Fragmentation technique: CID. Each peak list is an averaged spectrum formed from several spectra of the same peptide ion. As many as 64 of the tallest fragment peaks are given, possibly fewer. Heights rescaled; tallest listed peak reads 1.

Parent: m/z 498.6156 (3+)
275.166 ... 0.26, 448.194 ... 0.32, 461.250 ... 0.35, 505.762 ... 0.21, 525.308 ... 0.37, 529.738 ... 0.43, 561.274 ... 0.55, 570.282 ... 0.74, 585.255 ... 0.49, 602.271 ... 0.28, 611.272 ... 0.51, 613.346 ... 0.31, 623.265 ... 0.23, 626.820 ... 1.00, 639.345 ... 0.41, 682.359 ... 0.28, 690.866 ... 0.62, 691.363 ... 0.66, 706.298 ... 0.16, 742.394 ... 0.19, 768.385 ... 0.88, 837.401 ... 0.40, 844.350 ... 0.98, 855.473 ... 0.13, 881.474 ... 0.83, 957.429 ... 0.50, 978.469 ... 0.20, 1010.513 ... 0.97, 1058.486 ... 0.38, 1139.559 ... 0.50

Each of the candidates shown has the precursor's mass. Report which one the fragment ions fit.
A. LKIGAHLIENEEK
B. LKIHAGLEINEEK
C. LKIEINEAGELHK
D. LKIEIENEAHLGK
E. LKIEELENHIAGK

Selected: E, LKIEELENHIAGK. A count of matched b and y ions gives 4 for A, 4 for B, 6 for C, 8 for D and 13 for E.

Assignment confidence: confident
What each peak is:
y11^2+: 626.82
y9: 1010.51
y7: 768.39
y8: 881.47
y10^2+: 570.28
y12^2+ M+1: 691.36
y12^2+: 690.87
y10-H2O^2+: 561.27
y10: 1139.56
y6: 639.35
y5: 525.31
b5: 613.35
y12-NH3^2+: 682.36
y3: 275.17
y9^2+: 505.76
b7: 855.47